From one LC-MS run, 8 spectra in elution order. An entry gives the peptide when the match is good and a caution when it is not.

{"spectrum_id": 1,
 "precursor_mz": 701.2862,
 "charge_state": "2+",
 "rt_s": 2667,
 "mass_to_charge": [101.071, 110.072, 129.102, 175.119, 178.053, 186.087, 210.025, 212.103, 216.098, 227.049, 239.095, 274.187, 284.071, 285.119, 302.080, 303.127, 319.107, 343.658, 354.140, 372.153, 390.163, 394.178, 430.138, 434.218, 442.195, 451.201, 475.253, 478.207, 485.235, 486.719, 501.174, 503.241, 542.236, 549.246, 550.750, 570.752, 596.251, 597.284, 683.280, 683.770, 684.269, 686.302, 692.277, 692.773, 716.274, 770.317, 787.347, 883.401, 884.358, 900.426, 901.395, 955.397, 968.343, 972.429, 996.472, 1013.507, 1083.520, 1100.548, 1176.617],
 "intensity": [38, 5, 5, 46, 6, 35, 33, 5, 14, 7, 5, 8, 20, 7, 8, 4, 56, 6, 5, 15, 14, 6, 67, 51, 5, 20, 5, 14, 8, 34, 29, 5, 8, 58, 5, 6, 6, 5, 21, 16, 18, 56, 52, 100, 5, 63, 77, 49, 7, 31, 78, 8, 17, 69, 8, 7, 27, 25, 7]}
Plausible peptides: {"C(cam)TGQ(-nh3)ANTHDC(cam)VR": "55%"}
Measured neutral mass: 1400.558 Da
Matched peaks: H immonium = 110.072, y1 = 175.119, internal AN = 186.087, internal NT = 216.098, y2 = 274.187, b3 = 319.107, internal THD = 354.140, y6^2 = 394.178, b4 = 430.138, y3 = 434.218, y7-H2O^2 = 442.195, y7^2 = 451.201, y8-NH3^2 = 478.207, y8^2 = 486.719, b5 = 501.174, y9^2 = 542.236, y4 = 549.246, y10^2 = 570.752, y5 = 686.302, precursor-H2O^2 = 692.277, precursor-NH3^2 = 692.773, b7 = 716.274, y6-NH3 = 770.317, y6 = 787.347, y7-NH3 = 884.358, y7 = 901.395, y8-NH3 = 955.397, b9 = 968.343, y8 = 972.429

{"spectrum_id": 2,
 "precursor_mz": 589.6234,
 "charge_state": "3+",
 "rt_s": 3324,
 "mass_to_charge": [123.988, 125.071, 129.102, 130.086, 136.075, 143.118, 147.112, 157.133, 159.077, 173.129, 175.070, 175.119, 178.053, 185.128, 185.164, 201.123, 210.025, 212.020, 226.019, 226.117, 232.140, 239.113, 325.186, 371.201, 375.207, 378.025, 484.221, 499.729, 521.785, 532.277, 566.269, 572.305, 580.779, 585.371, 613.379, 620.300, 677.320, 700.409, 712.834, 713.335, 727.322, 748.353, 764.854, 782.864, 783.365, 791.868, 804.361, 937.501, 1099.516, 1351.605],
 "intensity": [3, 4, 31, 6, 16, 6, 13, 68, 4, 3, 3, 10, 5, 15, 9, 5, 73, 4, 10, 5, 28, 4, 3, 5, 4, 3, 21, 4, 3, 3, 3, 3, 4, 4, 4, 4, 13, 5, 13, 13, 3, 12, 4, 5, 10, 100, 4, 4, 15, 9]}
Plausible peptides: {"AISAANQIRDQDHN(deam)GR": "98%"}
Molecular formula: C70H115N27O27; Monoisotopic mass: 1765.8456 Da; Mass error: +1.6 ppm; Taxon: Drosophila melanogaster; Measured neutral mass: 1765.848 Da
Matched peaks: a2 = 157.133, internal SA = 159.077, internal IS-CO = 173.129, y1 = 175.119, b2 = 185.128, internal IS = 201.123, y2 = 232.140, b4-H2O = 325.186, y4 = 484.221, y8^2 = 499.729, y10^2 = 620.300, y11^2 = 677.320, y12^2 = 712.834, y12^2 isotope = 713.335, y6 = 727.322, y13^2 = 748.353, y14-H2O^2 = 782.864, y14-NH3^2 = 783.365, y14^2 = 791.868

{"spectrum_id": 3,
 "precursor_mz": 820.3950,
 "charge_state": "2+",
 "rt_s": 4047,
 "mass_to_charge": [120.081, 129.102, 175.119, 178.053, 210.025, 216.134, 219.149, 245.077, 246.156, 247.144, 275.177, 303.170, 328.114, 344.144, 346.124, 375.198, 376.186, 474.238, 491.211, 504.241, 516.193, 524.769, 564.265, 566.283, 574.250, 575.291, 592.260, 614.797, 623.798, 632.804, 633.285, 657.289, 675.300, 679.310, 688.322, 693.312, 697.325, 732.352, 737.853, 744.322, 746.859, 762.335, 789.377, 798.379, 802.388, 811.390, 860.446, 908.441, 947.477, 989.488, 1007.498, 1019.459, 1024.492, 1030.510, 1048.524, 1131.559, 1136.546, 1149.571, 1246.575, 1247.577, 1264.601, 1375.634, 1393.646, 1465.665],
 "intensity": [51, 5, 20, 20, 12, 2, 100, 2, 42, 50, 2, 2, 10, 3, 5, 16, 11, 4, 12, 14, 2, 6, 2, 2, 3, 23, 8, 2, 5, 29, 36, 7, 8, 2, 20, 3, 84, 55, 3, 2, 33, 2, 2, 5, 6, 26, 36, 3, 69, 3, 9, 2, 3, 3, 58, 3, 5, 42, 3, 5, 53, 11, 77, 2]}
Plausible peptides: {"FVEDTTSKVEEEAR": "99%"}
Molecular formula: C69H110N18O28; Monoisotopic mass: 1638.7737 Da; Mass error: +1.1 ppm; Taxon: Drosophila melanogaster; Measured neutral mass: 1638.775 Da
Matched peaks: F immonium = 120.081, y1 = 175.119, internal SK = 216.134, a2 = 219.149, internal ED = 245.077, y2 = 246.156, b2 = 247.144, internal EDT-H2O = 328.114, internal VED = 344.144, internal EDT = 346.124, y3 = 375.198, b3 = 376.186, y8^2 = 474.238, b4 = 491.211, y4 = 504.241, y9^2 = 524.769, a5 = 564.265, y10-H2O^2 = 566.283, b5-H2O = 574.250, y10^2 = 575.291, b5 = 592.260, y11-H2O^2 = 623.798, y11^2 = 632.804, y5 = 633.285, b6-H2O = 675.300, y12-H2O^2 = 688.322, b6 = 693.312, y12^2 = 697.325, y6 = 732.352, y13-H2O^2 = 737.853, y13^2 = 746.859, b7-H2O = 762.335, precursor-H2O^2 = 811.390, y7 = 860.446, b8 = 908.441, y8 = 947.477, b9-H2O = 989.488, b9 = 1007.498, y9-H2O = 1030.510, y9 = 1048.524, y10-H2O = 1131.559, b10 = 1136.546, y10 = 1149.571, b11-H2O = 1247.577, y11 = 1264.601, y12-H2O = 1375.634, y12 = 1393.646, b13 = 1465.665

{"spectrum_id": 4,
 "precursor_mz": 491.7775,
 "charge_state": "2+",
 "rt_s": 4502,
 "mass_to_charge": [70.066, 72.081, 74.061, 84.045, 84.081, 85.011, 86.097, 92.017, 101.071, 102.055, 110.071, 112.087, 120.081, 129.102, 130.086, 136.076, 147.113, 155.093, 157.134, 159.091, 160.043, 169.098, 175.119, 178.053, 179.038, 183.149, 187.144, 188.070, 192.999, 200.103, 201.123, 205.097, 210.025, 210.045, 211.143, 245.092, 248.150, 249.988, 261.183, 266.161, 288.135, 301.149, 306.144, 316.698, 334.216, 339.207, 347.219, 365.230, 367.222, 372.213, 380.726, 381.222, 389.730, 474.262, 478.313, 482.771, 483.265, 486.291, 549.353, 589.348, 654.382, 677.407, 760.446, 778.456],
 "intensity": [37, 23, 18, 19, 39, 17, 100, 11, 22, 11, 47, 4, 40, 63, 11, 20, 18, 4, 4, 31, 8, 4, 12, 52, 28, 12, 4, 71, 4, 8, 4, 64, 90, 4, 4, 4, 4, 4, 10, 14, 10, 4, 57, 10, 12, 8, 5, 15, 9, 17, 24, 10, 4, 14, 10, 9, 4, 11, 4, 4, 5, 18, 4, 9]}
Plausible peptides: {"HKVIAQTW": "99%"}
Molecular formula: C46H71N13O11; Monoisotopic mass: 981.5396 Da; Mass error: +0.9 ppm; Taxon: Drosophila melanogaster; Measured neutral mass: 981.540 Da
Matched peaks: V immonium = 72.081, T immonium = 74.061, Q-NH3 immonium = 84.045, K-NH3 immonium = 84.081, L/I immonium = 86.097, Q immonium = 101.071, H immonium = 110.071, W immonium = 159.091, y1 = 205.097, b2-H2O = 248.150, b2 = 266.161, y2-H2O = 288.135, internal AQT = 301.149, y2 = 306.144, b6^2 = 339.207, b3-H2O = 347.219, b3 = 365.230, b7-H2O^2 = 380.726, b7-NH3^2 = 381.222, b7^2 = 389.730, b4 = 478.313, precursor-H2O^2 = 482.771, precursor-NH3^2 = 483.265, b5 = 549.353, b6 = 677.407, b7-H2O = 760.446, b7 = 778.456

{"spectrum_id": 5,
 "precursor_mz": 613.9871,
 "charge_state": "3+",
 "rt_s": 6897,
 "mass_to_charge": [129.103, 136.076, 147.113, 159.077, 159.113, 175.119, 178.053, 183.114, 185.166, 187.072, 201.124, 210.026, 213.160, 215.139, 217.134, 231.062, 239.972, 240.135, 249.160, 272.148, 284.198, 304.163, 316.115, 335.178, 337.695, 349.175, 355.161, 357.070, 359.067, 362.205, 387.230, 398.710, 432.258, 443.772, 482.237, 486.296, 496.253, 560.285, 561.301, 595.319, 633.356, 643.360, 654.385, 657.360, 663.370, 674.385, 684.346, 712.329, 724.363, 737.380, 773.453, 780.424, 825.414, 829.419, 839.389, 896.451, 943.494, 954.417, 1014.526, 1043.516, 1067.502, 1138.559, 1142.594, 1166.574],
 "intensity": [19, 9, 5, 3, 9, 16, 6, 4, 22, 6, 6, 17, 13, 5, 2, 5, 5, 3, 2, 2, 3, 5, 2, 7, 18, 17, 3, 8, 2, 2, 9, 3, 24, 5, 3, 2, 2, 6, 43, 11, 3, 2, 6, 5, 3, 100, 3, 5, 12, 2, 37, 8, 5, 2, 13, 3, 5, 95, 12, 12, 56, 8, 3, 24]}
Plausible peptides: {"E(-h2o)VDRLEDDLVLEKER": "35%", "EVD(-h2o)RLEDDLVLEKER": "20%", "EVDRLE(-h2o)DDLVLEKER": "20%", "EVDRLED(-h2o)DLVLEKER": "5%"}
Too few site-determining ions to place the modification firmly.
Taxon: Drosophila melanogaster; Measured neutral mass: 1838.939 Da
Matched peaks (best match): y1 = 175.119, a2 = 183.114, internal LV-CO = 185.166, internal LV = 213.160, internal DD = 231.062, y4-H2O^2 = 272.148, y2 = 304.163, y5^2 = 337.695, y6^2 = 387.230, y3 = 432.258, y7^2 = 443.772, b4 = 482.237, y4 = 561.301, b5 = 595.319, y5-NH3 = 657.360, y5 = 674.385, b6 = 724.363, y6 = 773.453, b7 = 839.389, b8 = 954.417, b9 = 1067.502, b10 = 1166.574

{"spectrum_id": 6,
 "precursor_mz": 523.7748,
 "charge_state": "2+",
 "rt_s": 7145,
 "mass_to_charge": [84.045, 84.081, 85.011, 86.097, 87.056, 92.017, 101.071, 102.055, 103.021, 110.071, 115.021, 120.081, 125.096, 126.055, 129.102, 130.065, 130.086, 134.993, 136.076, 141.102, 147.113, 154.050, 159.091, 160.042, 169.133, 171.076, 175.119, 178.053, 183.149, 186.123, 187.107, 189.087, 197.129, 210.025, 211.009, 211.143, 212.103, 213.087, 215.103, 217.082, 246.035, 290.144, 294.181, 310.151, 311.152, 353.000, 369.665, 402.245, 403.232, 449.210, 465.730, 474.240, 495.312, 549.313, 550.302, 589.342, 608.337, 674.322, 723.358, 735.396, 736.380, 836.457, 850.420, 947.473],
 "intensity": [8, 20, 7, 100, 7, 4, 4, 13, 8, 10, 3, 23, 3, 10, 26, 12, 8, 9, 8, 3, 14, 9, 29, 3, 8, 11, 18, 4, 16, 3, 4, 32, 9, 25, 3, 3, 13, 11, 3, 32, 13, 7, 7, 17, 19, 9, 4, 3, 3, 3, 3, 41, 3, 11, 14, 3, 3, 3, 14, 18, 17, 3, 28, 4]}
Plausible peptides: {"VPNWFLN(deam)R": "90%", "VPN(deam)WFLNR": "5%"}
Too few site-determining ions to place the modification firmly.
Molecular formula: C50H71N13O12; Monoisotopic mass: 1045.5345 Da; Mass error: +0.5 ppm; Measured neutral mass: 1045.535 Da
Matched peaks (best match): L/I immonium = 86.097, N immonium = 87.056, F immonium = 120.081, W immonium = 159.091, a2 = 169.133, y1 = 175.119, b2 = 197.129, y2 = 290.144, y3 = 403.232, y7-NH3^2 = 465.730, y7^2 = 474.240, y4 = 550.302, y5 = 736.380, y6 = 850.420, y7 = 947.473

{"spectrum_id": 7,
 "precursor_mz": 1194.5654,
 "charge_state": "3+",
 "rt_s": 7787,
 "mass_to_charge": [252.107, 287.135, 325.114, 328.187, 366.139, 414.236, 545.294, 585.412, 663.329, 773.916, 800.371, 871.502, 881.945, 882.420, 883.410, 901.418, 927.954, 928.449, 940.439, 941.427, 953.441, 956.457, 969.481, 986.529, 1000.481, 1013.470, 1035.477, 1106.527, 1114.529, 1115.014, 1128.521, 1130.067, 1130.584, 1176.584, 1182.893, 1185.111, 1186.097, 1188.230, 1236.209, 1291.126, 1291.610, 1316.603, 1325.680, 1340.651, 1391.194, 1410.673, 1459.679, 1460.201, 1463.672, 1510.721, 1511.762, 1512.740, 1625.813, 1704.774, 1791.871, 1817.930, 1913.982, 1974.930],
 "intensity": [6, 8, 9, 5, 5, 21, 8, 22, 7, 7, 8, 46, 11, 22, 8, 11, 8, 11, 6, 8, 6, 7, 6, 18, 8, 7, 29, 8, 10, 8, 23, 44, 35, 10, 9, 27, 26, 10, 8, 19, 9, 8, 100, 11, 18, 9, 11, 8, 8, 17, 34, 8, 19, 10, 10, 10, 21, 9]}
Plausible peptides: {"TNAQFTHTVGSGDFIQNHNWPNQN(deam)GNDIALIR at M+1": "90%"}
Molecular formula: C155H230N48O51; Monoisotopic mass: 3579.6880 Da; Taxon: Drosophila melanogaster; Measured neutral mass: 3580.674 Da (M+1 peak)
Matched peaks: b3 = 287.135, y5 = 585.412, b7 = 800.371, y8 = 871.502, y15^2 = 881.945, b8-H2O = 883.410, b8 = 901.418, y9 = 986.529, b9 = 1000.481, b19^2 = 1035.477, b20^2 = 1128.521, precursor-H2O^3 = 1188.230, y23^2 = 1291.126, b13 = 1316.603, y12 = 1325.680, y24^2 = 1340.651, y25^2 = 1391.194, y26^2 = 1459.679, b14 = 1463.672, y13 = 1511.762, y14 = 1625.813, b16 = 1704.774

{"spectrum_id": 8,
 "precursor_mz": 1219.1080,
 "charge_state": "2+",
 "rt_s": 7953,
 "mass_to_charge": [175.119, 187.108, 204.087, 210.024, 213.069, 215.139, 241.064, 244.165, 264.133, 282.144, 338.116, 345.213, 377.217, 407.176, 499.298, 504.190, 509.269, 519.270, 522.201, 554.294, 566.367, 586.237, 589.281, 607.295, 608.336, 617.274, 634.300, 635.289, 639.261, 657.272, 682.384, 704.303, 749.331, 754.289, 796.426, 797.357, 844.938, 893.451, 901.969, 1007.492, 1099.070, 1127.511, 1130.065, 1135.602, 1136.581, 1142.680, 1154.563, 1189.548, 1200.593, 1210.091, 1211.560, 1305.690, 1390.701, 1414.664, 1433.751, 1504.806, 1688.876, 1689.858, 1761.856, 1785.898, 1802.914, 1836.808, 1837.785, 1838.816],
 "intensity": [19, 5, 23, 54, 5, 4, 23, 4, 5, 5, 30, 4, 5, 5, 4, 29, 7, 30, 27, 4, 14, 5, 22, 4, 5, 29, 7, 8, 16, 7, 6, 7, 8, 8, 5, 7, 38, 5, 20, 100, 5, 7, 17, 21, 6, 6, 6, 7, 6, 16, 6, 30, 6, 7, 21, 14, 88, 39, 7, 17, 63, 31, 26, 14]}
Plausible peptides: {"C(pyrocam)PPPSINPSAQGLKPLYDC(cam)LAR": "75%"}
Measured neutral mass: 2436.201 Da
Matched peaks: y1 = 175.119, a2 = 213.069, b2 = 241.064, internal PPS-H2O = 264.133, internal PPS = 282.144, b3 = 338.116, b5-H2O = 504.190, internal PPSIN = 509.269, y4 = 519.270, b5 = 522.201, internal PSAQGL = 554.294, b6-H2O = 617.274, y5 = 634.300, b6 = 635.289, b7 = 749.331, y14^2 = 796.426, y6 = 797.357, y15^2 = 844.938, b17-H2O^2 = 893.451, y16^2 = 901.969, y8 = 1007.492, y20^2 = 1099.070, y9 = 1135.602, b12 = 1189.548, precursor-H2O^2 = 1210.091, y11 = 1305.690, y12 = 1433.751, y13 = 1504.806, y15 = 1688.876, b17-H2O = 1785.898, y16 = 1802.914

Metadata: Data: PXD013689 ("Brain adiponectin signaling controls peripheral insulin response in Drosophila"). Organism: Drosophila melanogaster. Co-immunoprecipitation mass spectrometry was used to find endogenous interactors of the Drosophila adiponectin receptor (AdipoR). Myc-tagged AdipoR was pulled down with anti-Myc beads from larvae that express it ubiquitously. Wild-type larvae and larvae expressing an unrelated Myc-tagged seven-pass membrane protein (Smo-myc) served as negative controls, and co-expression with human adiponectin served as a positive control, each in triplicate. Sample conditions: material: whole larvae lysate; extract: anti-Myc immunoprecipitation. Proteins were digested with trypsin. Instrument for these spectra: Q Exactive.